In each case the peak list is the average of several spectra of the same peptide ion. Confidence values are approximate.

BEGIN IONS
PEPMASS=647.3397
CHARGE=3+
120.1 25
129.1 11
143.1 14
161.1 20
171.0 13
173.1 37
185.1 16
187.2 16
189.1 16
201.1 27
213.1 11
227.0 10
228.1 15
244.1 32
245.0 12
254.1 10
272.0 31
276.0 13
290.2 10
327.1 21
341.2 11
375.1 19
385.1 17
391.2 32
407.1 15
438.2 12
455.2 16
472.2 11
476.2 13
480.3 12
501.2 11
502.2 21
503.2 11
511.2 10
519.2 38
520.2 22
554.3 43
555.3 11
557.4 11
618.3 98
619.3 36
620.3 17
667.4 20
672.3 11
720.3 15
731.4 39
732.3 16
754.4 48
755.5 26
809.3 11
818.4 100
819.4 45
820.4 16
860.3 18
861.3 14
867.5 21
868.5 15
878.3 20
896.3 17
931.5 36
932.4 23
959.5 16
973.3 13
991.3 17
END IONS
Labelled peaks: [(244.1, "y2 +PK"), (391.2, "y3 +M[+15.9949]"), (519.2, "y4 +Q"), (618.3, "y5 +V"), (731.4, "y6 +I"), (818.4, "y7 +S"), (931.5, "y8 +L"), (189.1, "b2 +TS"), (290.2, "b3 +T"), (809.3, "b8"), (896.3, "b9 +S"), (501.2, "y4-H2O"), (502.2, "y4-NH3"), (171.0, "b2-H2O"), (272.0, "b3-H2O"), (472.2, "b5-H2O"), (878.3, "b9-H2O"), (161.1, "a2"), (120.1, "imm. F"), (619.3, "y5 iso1"), (732.3, "y6 iso1"), (819.4, "y7 iso1"), (932.4, "y8 iso1")]
Assignment: TSTLSGFDSLLSIVQM[+15.9949]PK
Probability: 0.99
PTMs: oxidation on M16 | Chemical formula: C85H142N20O29S | Theoretical neutral mass: 1938.9972 Da | Cleavages seen: 11 of 17 | Order taken from the database: T1-S2, L4-D8, P17-K18

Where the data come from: The sample was obtained from Zea mays. Fragmentation = HCD. Expect fragment mass errors of up to 0.5 m/z.